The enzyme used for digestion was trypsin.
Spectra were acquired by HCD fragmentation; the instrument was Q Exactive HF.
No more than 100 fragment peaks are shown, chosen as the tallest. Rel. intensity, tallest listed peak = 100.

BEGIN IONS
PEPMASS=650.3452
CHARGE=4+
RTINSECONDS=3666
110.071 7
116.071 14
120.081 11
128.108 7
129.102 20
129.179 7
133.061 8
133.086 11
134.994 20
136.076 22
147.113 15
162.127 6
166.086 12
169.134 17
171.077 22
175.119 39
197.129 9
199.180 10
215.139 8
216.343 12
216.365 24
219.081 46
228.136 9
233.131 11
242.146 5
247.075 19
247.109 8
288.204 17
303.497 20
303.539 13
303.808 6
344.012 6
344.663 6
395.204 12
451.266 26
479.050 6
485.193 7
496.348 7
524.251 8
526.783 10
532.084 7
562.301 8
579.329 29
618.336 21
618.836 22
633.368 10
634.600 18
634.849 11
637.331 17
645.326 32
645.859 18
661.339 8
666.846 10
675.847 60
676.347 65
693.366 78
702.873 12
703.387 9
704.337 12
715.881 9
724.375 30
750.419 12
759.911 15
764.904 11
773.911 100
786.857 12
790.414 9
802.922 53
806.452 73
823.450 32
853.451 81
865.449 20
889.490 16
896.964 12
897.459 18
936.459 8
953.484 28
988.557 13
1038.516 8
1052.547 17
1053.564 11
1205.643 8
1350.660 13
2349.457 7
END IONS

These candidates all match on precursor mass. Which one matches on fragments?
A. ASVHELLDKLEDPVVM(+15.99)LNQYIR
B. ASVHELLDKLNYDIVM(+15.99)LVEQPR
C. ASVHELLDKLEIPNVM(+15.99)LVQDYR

Option A, ASVHELLDKLEDPVVM(+15.99)LNQYIR. Matched b and y ions per candidate: 20 for A, 6 for B and 7 for C.

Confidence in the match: confident, 99%
Annotation: imm(H) at 110.071, imm(Y) at 136.076, internal PV-CO at 169.134, y1 at 175.119, internal PV at 197.129, internal LN at 228.136, internal VM(+15.99) at 247.109, y2 at 288.204, b4 at 395.204, y3 at 451.266, b5 at 524.251, y8^2 at 526.783, y4-NH3 at 562.301, y4 at 579.329, b11^2 at 618.336, b11^2 isotope at 618.836, b6 at 637.331, b12-H2O^2 at 666.846, b12^2 at 675.847, y5-NH3 at 676.347, y5 at 693.366, b13^2 at 724.375, b7 at 750.419, b14-H2O^2 at 764.904, b14^2 at 773.911, y6 at 806.452, b15^2 at 823.450, b8 at 865.449, y7-CH4SO at 889.490, b16^2 at 896.964, b16^2 isotope at 897.459, y7-NH3 at 936.459, y7 at 953.484, y8-CH4SO at 988.557, y8 at 1052.547